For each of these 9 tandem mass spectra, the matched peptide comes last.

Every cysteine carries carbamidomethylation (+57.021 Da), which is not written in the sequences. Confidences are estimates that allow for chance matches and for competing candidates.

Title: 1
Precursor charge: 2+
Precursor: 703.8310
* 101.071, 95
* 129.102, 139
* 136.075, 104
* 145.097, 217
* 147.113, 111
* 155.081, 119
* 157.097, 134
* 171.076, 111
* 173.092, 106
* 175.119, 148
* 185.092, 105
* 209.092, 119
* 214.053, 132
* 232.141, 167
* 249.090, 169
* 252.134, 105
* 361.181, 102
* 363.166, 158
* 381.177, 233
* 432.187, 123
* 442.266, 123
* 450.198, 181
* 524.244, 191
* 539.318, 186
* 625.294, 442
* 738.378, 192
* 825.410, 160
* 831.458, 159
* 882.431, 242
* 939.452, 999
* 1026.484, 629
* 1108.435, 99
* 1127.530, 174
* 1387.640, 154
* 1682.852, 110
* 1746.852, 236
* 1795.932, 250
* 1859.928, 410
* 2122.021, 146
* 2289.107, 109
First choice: [-17.0265]-QPATSGGSITYEGR
Probability correct: 99%
Modifications: cyclisation to pyroglutamate on the N-terminus | Formula: C59H91N17O23 | Bonds covered: 12 of 13 | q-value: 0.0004
Ions assigned:
Imm-Q: 101.071
Imm-Y: 136.075
internal AT-CO: 145.097
internal AT-H2O: 155.081
internal AT: 173.092
y1: 175.119
b2: 209.092
y2: 232.141
a3: 252.134
y3: 361.181
b4-H2O: 363.166
b4: 381.177
b5-H2O: 450.198
y4: 524.244
y5: 625.294
y6: 738.378
y7: 825.410
y8: 882.431
y9: 939.452
y10: 1026.484
y11: 1127.530

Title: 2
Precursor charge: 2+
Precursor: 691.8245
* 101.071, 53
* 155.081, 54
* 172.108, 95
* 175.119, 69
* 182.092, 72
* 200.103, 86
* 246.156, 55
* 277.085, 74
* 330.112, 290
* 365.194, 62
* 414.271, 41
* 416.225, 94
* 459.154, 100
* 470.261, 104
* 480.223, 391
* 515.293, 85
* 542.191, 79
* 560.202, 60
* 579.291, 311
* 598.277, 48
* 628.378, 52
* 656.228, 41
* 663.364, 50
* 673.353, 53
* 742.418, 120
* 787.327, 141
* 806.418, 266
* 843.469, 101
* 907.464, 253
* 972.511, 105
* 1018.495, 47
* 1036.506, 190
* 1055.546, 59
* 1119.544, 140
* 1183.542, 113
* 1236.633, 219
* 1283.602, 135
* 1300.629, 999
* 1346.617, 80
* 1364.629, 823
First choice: QAM[+15.9949]ETNLVSM[+15.9949]AR
Probability correct: 99%
Modifications: oxidation on M3 and oxidation on M10 | Formula: C54H95N17O21S2 | Bonds covered: 8 of 11 | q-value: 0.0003
Ions assigned:
a1: 101.071
a2: 172.108
y1: 175.119
b2-H2O: 182.092
b2: 200.103
y2: 246.156
internal M[+15.9949]E: 277.085
b3-NH3: 330.112
y4-CH4SO: 416.225
b4-NH3: 459.154
y4: 480.223
y5-CH4SO: 515.293
b5-NH3: 560.202
y5: 579.291
y6-CH4SO: 628.378
y7-CH4SO: 742.418
b7-NH3: 787.327
y7: 806.418
y8-CH4SO: 843.469
y8: 907.464
y9-CH4SO: 972.511
y9-H2O: 1018.495
y9: 1036.506
y10-CH4SO: 1119.544
y10: 1183.542

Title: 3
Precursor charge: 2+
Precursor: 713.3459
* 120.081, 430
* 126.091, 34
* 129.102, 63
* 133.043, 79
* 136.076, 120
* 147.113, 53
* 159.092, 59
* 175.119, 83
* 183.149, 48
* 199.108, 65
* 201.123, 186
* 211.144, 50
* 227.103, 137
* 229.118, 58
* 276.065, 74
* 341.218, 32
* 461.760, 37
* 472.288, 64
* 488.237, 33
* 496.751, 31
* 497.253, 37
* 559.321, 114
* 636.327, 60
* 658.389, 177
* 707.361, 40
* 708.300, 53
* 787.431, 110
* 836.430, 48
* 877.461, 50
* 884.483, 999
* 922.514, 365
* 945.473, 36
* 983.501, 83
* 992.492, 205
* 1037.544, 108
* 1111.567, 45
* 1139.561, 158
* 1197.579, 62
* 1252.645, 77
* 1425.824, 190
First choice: DLCDPYLNLFR
Probability correct: 90%
Modifications: only the fixed ones | Formula: C64H96N16O19S | Bonds covered: 4 of 10 | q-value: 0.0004
Ions assigned:
Imm-F: 120.081
Imm-C(cam): 133.043
Imm-Y: 136.076
y1: 175.119
a2: 201.123
b2: 229.118
internal LNL: 341.218
y7²⁺: 461.760
y7: 922.514
y8: 1037.544
y9: 1197.579

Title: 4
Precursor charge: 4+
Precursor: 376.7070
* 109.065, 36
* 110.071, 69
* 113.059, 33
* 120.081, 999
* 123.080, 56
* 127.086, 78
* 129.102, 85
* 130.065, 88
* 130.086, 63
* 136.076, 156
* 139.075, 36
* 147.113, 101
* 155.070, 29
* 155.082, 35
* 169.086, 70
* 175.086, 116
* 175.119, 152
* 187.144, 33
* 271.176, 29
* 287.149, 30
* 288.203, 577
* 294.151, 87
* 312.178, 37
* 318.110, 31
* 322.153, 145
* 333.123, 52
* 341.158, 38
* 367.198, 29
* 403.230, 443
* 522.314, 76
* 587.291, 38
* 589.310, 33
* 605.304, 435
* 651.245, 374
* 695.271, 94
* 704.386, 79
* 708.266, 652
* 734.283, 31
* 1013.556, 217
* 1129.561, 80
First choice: GPITTDHFLPIHR
Probability correct: 90%
Modifications: none | Formula: C69H106N20O18 | Bonds covered: 4 of 12 | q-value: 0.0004
Ions assigned:
Imm-H: 110.071
Imm-F: 120.081
a2: 127.086
b2: 155.082
y1: 175.119
y2: 312.178
y4: 522.314

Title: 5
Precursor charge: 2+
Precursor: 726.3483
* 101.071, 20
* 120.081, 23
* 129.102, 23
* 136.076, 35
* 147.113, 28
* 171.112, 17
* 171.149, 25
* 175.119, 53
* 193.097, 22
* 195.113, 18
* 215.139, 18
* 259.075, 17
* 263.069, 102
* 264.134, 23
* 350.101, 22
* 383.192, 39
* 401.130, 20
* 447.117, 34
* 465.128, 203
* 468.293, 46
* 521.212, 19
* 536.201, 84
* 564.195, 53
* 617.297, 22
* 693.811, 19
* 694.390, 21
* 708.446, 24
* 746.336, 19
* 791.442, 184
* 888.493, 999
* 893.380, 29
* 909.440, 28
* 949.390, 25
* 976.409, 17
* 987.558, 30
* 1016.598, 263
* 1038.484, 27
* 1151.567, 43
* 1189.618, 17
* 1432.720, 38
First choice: M[+15.9949]DSDVPPPEPVPR
Probability correct: 99%
Modifications: oxidation on M1 | Formula: C62H98N16O22S | Bonds covered: 8 of 12 | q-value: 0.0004
Ions assigned:
y1: 175.119
internal PP: 195.113
b2: 263.069
b3: 350.101
b4-CH4SO: 401.130
b4-H2O: 447.117
b4: 465.128
y4: 468.293
a5: 536.201
b5: 564.195
y6: 694.390
y7: 791.442
y8: 888.493
y9: 987.558
y11: 1189.618

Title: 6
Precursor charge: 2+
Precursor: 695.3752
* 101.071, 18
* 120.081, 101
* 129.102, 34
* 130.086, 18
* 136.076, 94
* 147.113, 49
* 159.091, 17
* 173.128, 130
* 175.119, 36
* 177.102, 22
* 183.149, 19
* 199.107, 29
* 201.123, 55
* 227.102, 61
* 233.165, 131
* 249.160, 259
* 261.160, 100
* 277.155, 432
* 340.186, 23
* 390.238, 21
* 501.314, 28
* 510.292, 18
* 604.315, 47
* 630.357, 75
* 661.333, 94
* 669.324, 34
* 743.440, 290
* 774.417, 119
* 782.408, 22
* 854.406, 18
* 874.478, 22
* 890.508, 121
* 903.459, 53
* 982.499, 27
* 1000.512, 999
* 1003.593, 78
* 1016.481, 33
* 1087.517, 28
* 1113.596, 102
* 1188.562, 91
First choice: YLIPELGPCSLK
Probability correct: 99%
Modifications: only the fixed ones | Formula: C64H104N14O18S | Bonds covered: 7 of 11 | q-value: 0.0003
Ions assigned:
y1-H2O: 129.102
y1-NH3: 130.086
Imm-Y: 136.076
y1: 147.113
internal SL-CO: 173.128
internal PE-CO: 199.107
internal SL: 201.123
internal PE: 227.102
a2: 249.160
b2: 277.155
internal IPE: 340.186
b3: 390.238
y5: 604.315
y6: 661.333
y7: 774.417
y8: 903.459
y9-H2O: 982.499
y9: 1000.512
y10: 1113.596

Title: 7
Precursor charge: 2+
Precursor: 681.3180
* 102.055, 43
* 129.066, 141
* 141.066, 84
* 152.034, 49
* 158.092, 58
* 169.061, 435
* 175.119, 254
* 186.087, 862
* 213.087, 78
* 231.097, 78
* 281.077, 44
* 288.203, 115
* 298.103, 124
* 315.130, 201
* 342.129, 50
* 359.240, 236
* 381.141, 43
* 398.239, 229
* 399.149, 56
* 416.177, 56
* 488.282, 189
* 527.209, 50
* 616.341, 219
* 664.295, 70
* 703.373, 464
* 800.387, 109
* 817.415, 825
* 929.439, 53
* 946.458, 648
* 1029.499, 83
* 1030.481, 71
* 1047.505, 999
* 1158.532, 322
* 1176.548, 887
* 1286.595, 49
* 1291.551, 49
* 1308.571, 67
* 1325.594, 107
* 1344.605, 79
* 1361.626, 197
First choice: GQETENSQEALR
Probability correct: 99%
Modifications: none | Formula: C53H88N18O24 | Bonds covered: 10 of 11 | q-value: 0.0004
Ions assigned:
Imm-E: 102.055
a2: 158.092
b2-NH3: 169.061
y1: 175.119
b2: 186.087
internal ET-H2O: 213.087
internal ET: 231.097
y2: 288.203
b3-NH3: 298.103
b3: 315.130
y3: 359.240
b4-NH3: 399.149
b4: 416.177
y4: 488.282
b5-H2O: 527.209
y5: 616.341
y6: 703.373
y7-NH3: 800.387
y7: 817.415
y8-NH3: 929.439
y8: 946.458
y9-H2O: 1029.499
y9-NH3: 1030.481
y9: 1047.505
y10-H2O: 1158.532
y10: 1176.548
y11-H2O: 1286.595
parent: 1361.626

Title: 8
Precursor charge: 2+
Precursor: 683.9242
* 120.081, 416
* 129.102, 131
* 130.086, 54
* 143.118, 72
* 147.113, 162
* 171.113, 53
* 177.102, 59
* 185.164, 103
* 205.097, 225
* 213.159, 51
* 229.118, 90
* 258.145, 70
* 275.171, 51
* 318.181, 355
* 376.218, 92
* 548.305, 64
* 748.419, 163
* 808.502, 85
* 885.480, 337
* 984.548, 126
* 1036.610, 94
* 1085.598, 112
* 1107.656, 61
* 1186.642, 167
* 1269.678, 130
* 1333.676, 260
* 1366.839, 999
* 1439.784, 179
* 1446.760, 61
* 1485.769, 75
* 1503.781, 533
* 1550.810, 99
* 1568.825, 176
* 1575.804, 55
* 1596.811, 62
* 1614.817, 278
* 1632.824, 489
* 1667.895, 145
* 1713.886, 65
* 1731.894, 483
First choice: RPALASVIVEALK
Probability correct: 90%
Modifications: none | Formula: C62H111N17O17 | Bonds covered: 4 of 12 | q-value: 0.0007
Ions assigned:
y1-H2O: 129.102
y1-NH3: 130.086
y1: 147.113
b8: 808.502
b10: 1036.610
b11: 1107.656
parent: 1366.839

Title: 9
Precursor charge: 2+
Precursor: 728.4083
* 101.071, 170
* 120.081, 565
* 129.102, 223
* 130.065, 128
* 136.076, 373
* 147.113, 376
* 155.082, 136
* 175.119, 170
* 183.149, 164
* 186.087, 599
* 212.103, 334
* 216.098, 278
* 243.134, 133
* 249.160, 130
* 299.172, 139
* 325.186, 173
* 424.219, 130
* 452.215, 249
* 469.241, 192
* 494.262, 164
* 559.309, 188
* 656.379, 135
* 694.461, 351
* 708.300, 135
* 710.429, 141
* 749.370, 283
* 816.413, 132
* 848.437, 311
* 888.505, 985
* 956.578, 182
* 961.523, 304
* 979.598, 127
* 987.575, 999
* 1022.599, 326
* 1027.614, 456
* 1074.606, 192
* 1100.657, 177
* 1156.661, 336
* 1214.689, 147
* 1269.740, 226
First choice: SGPNLVSEVVDVIK
Probability correct: 90%
Modifications: none | Formula: C64H110N16O22 | Bonds covered: 6 of 13 | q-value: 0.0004 | Source protein: Membrane metalloprotease ARASP2, chloroplastic (LOC107771905, A0A1S3Y3Q6) | Residues: 248-261
Ions assigned:
y1-H2O: 129.102
y1: 147.113
internal PNL: 325.186
b5-NH3: 452.215
b5: 469.241
y12²⁺: 656.379
y8: 888.505
y9: 987.575
y10: 1100.657
y11: 1214.689

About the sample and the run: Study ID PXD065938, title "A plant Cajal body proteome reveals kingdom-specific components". The sample comes from Nicotiana benthamiana. The proteins were cleaved with trypsin. Peaks come from MaxQuant's processed lists, in which most multiply charged fragments are given as 1+.